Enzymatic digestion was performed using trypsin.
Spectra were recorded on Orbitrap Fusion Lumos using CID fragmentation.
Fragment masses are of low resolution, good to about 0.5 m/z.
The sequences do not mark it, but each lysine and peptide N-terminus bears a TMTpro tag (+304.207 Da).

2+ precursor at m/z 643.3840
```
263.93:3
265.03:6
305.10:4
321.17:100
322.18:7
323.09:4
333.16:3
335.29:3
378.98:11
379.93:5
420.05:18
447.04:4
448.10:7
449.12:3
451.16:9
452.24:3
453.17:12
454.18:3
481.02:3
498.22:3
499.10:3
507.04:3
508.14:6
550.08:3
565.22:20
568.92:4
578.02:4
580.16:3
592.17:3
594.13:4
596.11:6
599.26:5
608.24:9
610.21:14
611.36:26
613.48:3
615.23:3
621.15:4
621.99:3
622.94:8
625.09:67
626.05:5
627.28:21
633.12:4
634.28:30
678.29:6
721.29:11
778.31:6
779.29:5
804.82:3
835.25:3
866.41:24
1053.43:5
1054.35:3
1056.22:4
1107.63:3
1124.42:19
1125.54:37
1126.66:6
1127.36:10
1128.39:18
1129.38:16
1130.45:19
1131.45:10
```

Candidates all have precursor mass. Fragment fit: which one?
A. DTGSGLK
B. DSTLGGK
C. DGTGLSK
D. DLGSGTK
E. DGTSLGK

Option: B; peptide: DSTLGGK.

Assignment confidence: near certain
Interpreted peaks: 634.28 is p-H2O++; 866.41 is y(6); 565.22 is y(3); 420.05 is b(1); 721.29 is b(4); 451.16 is y(1); 608.24 is b(3); 678.29 is y(4); 778.31 is b(5); 508.14 is y(2); 580.16 is a(3); 835.25 is b(6); 507.04 is b(2); 452.24 is y(1) isotope